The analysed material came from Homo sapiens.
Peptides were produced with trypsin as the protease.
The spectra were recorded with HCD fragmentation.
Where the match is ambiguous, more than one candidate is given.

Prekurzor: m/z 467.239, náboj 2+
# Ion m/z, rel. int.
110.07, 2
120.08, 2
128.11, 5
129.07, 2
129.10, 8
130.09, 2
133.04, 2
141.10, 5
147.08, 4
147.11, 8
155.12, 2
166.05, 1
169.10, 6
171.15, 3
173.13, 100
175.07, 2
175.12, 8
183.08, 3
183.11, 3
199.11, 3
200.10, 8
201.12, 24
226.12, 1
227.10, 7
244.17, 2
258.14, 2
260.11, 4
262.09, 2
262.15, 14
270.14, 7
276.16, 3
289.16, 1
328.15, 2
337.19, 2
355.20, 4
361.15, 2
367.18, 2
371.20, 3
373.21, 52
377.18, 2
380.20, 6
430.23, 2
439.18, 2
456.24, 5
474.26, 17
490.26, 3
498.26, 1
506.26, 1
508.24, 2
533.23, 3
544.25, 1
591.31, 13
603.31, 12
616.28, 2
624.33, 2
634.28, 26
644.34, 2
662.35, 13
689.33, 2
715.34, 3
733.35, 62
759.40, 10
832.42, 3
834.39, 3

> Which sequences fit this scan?
  TVVC(+57.02)TPEK (99%)

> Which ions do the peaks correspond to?
173.13 (a2), 733.35 (y6), 373.21 (y3), 634.28 (y5), 201.12 (b2), 474.26 (y4), 129.10 (y1-H2O), 147.11 (y1), 227.10 (int. PE), 456.24 (y4-H2O), 260.11 (int. VC(+57.02)), 355.20 (y3-H2O), 183.11 (b2-H2O), 199.11 (int. TP), 276.16 (y2), 832.42 (y7), 715.34 (y6-H2O), 361.15 (int. VC(+57.02)T), 130.09 (y1-NH3), 328.15 (int. TPE), 258.14 (y2-H2O), 616.28 (y5-H2O), 133.04 (imm C(cam)), 367.18 (y6++), 262.09 (int. C(+57.02)T)

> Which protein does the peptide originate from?
Sestrin-1 (SESN1, Q9Y6P5), residues 439 to 446.

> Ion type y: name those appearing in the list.
y1, y2, y3, y4, y5, y6 and y7.